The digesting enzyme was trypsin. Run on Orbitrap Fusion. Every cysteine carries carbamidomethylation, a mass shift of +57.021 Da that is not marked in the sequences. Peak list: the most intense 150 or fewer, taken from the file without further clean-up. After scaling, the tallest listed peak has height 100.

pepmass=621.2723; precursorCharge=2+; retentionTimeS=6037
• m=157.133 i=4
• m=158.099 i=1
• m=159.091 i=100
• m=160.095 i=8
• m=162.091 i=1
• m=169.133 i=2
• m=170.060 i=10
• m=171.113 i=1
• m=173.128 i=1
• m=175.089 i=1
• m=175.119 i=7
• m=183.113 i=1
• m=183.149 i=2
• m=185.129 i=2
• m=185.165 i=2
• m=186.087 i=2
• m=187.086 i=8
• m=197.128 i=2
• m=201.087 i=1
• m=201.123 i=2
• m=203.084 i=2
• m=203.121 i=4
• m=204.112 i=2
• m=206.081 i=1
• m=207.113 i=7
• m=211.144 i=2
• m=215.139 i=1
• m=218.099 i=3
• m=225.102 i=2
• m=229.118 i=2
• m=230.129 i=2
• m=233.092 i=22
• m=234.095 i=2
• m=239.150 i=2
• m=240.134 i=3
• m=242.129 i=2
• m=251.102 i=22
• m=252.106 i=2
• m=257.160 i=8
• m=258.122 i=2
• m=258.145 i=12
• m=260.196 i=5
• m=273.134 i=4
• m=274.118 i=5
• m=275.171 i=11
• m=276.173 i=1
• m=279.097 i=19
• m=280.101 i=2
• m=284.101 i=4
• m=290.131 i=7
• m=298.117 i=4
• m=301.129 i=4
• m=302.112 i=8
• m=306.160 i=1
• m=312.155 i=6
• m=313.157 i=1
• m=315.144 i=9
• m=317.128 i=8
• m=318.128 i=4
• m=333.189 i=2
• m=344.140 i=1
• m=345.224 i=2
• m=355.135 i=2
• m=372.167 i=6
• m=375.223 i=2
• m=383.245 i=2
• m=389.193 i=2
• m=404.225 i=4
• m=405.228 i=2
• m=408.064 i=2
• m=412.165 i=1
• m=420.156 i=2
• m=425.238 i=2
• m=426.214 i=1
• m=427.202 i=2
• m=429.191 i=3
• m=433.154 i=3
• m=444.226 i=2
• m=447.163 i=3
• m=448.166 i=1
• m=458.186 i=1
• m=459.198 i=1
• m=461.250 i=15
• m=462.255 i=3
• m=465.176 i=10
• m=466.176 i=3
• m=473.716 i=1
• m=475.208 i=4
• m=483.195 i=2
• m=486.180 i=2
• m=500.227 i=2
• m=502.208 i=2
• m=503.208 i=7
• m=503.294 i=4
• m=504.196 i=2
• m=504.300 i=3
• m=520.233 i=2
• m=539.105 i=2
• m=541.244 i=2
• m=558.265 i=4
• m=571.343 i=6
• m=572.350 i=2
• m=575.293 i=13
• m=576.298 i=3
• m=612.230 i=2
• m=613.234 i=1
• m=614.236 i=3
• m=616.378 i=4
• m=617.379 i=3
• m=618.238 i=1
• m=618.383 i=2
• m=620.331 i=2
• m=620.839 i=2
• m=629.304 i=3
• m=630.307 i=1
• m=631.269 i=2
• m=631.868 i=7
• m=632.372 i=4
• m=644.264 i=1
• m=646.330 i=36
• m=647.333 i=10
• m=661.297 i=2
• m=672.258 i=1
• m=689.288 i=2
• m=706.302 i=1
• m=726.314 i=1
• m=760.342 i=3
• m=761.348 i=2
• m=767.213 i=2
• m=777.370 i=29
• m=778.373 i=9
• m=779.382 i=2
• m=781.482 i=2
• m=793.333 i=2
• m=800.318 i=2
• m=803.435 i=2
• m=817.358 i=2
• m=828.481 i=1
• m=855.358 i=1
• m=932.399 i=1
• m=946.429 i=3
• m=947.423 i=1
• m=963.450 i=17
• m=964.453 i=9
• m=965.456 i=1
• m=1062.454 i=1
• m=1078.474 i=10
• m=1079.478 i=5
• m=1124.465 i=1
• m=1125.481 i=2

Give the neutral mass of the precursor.
1240.530 Da, which is the difference m/z − 1.00728 multiplied by 2.

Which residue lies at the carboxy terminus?
The residue is lysine (K).

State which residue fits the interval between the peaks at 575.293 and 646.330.
Spacing 71.037 -> alanine (A), residue mass 71.037.

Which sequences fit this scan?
{"YDWMANWQK": 0.99}

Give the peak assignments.
imm W at 159.091, y5+ at 646.330, y6+ at 777.370, a2+ at 251.102, b2+ at 279.097, y7+ at 963.450, y3+ at 461.250, y4+ at 575.293, y2-NH3+ at 258.145, y2+ at 275.171, y5+ isotope at 647.333, b3+ at 465.176, y8+ at 1078.474, y6+ isotope at 778.373, int WQ at 315.144, y7+ isotope at 964.453, int DW at 302.112, int MAN at 317.128, imm W isotope at 160.095, y2-H2O+ at 257.160, int WMAN at 503.208, int WM-CO at 290.131, int ANW at 372.167, int DW-CO at 274.118, y8+ isotope at 1079.478, int NW-CO at 273.134, y4-NH3+ at 558.265, int NW at 301.129, int WM at 318.128, y5-NH3+ at 629.304, b3-H2O+ at 447.163, int DWM at 433.154, y6-NH3+ at 760.342, y7-NH3+ at 946.429, y3+ isotope at 462.255, y4+ isotope at 576.298, b3+ isotope at 466.176, b2+ isotope at 280.101, a2+ isotope at 252.106, int MA at 203.084, int AN at 186.087, y6++ at 389.193, int ANWQ at 500.227, y6+ 2nd isotope at 779.382, y3-NH3+ at 444.226, y6-NH3+ isotope at 761.348, y7-NH3++ at 473.716, int MA-CO at 175.089, y2+ isotope at 276.173, y5-NH3+ isotope at 630.307, b3-H2O+ isotope at 448.166, y7+ 2nd isotope at 965.456

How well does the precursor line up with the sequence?
The error is -2.8 ppm, given a calculated m/z of 621.2740.

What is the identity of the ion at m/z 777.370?
Ion: y6+. m/z: 777.370. Corresponds to the last 6 residues (MANWQK), charge 1+.

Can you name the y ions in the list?
y2, y3, y4, y5, y6, y7 and y8.